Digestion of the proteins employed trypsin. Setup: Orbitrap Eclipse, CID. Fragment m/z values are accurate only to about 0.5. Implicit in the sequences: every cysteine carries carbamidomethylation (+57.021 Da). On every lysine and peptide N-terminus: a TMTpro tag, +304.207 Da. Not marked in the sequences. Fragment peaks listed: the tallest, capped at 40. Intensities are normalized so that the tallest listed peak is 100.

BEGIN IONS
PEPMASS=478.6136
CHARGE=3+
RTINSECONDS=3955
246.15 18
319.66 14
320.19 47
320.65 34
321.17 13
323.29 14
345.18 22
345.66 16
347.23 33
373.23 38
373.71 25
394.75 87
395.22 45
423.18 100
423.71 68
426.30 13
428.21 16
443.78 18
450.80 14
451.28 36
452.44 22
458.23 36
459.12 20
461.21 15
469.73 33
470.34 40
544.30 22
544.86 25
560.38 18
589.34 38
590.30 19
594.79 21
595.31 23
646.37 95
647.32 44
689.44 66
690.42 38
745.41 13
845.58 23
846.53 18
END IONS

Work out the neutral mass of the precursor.
The value is 1432.819 Da, the product of (m/z − 1.00728) and 3.

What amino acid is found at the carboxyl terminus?
R = arginine.

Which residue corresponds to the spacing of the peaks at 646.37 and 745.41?
Gap: 99.04 | Match: valine (V) | Residue mass: 99.07

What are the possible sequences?
AAIEVGIETAR [firm]

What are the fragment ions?
423.18 b(6)++ | 646.37 y(6) | 394.75 b(5)++ | 689.44 b(4) | 647.32 y(6) isotope | 690.42 b(4) isotope | 373.23 y(7)++ | 589.34 y(5) | 347.23 y(3) | 595.31 b(9)++ | 845.58 b(6) | 544.30 b(8)++ | 590.30 y(5) isotope | 560.38 b(3) | 246.15 y(2) | 745.41 y(7)

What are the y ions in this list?
y2, y3, y5, y6 and y7.

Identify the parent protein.
Nicotinate-nucleotide--dimethylbenzimidazole phosphoribosyltransferase (cobT, A0A291Q4C2), residues 1162 to 1172.

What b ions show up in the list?
b3, b4, b5, b6, b8 and b9.